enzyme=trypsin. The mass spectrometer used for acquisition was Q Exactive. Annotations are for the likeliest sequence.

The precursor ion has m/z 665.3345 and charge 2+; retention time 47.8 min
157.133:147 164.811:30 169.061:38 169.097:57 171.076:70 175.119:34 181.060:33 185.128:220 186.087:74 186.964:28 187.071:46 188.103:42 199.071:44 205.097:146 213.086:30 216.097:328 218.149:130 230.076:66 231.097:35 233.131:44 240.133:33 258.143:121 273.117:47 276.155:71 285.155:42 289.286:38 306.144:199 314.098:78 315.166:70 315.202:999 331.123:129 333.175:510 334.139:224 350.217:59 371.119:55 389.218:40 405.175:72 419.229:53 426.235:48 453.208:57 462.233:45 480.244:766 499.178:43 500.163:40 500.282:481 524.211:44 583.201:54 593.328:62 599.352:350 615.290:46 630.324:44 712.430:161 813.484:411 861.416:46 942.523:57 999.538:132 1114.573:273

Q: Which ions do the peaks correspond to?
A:
* 169.061 = GE-H2O internal
* 169.097 = PA internal
* 186.087 = GQ internal
* 187.071 = GE internal
* 188.103 = a2
* 199.071 = b2-NH3
* 213.086 = ET-H2O internal
* 216.097 = b2
* 218.149 = y2
* 230.076 = ND internal
* 231.097 = ET internal
* 285.155 = VGQ internal
* 314.098 = b3-NH3
* 315.202 = y3
* 331.123 = b3
* 371.119 = b4-NH3
* 426.235 = y4-NH3
* 499.178 = b5-H2O
* 500.163 = b5-NH3
* 500.282 = y5
* 599.352 = y6
* 712.430 = y7
* 813.484 = y8
* 942.523 = y9
* 999.538 = y10
* 1114.573 = y11

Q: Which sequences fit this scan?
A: TNDGETLVGQPAK, probability 99%

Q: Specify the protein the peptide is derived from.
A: Chaperone protein DnaK (dnaK, Q9HV43), residues 43 to 55.

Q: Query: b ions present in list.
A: b2 and b3.

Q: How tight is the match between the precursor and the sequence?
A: Calc. m/z 665.3359, error -2.1 ppm.

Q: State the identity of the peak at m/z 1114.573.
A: The peak at m/z 1114.573 belongs to y11, i.e. the last 11 residues (DGETLVGQPAK), charge 1+.